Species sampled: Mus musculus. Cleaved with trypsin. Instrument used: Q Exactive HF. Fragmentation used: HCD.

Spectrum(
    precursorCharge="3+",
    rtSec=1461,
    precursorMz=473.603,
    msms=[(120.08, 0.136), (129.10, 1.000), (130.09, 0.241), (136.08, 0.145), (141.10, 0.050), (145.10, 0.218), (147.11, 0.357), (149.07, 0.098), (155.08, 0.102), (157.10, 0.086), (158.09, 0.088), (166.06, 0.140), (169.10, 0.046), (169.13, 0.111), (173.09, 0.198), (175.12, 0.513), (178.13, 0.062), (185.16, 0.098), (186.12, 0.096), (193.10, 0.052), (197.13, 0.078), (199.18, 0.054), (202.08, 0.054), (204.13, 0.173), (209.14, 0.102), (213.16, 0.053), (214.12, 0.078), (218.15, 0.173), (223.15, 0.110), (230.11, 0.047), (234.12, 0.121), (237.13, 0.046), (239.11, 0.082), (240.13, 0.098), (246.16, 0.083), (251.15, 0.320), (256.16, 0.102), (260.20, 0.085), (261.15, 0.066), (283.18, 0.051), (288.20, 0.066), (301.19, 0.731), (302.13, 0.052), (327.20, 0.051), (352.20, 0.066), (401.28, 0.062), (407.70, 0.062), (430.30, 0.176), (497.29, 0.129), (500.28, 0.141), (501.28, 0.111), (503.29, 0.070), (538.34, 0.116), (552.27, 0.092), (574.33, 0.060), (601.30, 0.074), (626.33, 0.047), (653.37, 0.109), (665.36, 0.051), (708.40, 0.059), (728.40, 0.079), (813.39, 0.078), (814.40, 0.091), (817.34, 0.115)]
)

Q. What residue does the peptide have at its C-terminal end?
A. K (lysine).

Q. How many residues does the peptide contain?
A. It has 13 residues.

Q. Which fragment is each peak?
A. {"y1 +K": 147.11, "y2 +G": 204.13, "y3 +P": 301.19, "b2 +LH": 251.15, "b3 +T": 352.20, "b5 +AE": 552.27, "b6 +L": 665.36, "y1-H2O": 129.10, "y1-NH3": 130.09, "y2-H2O": 186.12, "y3-H2O": 283.18, "a2": 223.15, "internal-TAE": 302.13}

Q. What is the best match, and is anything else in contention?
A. LHTAELEKPVPGK (firm)

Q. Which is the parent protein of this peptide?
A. Mismatch repair endonuclease PMS2 (Pms2, P54279), residues 387 to 399.

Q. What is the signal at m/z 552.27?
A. It is b5 at m/z 552.27: the first 5 residues (LHTAE), charge 1+.

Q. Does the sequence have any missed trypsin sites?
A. No missed sites.